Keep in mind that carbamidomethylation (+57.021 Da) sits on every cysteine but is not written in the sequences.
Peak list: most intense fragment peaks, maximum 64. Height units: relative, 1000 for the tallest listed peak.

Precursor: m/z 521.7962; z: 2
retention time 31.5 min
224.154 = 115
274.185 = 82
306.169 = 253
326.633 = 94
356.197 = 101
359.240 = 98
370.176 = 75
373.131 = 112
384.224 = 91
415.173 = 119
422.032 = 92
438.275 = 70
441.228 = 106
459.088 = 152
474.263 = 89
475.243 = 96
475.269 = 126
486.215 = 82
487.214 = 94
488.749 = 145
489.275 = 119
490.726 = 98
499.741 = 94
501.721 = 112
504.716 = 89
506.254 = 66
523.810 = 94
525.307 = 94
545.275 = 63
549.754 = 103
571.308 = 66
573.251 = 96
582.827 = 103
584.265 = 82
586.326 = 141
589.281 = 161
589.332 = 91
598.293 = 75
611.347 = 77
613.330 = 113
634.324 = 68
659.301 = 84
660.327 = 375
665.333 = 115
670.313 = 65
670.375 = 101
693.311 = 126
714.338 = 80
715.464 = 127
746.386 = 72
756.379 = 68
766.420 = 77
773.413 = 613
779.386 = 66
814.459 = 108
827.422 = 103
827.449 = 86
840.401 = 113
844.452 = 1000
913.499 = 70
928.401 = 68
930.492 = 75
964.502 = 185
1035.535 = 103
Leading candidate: VVALADDIAR
Posterior probability: 99%
Next best: nothing close
Modifications: none; Molecular formula: C45H79N13O15; Mass error: -3.8 ppm; Matched intensity: 29%; Bonds covered: 5 of 9; Source protein: DNA translocase FtsK (ftsK, Q9A262); Protein positions: 389-398; Species: Caulobacter vibrioides; Observed mass: 1041.578 Da
Peaks accounted for: 844.45 (y8); 773.41 (y7); 660.33 (y6); 827.42 (y8-NH3); 359.24 (y3); 474.26 (y4); 756.38 (y7-NH3)

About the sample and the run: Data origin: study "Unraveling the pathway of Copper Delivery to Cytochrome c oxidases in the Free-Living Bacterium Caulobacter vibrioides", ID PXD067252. The sample is from Caulobacter vibrioides NA1000. Sample conditions: strain: NA1000; material: whole cells. Proteins were cut into peptides with trypsin. The instrument in this experiment was timsTOF Pro.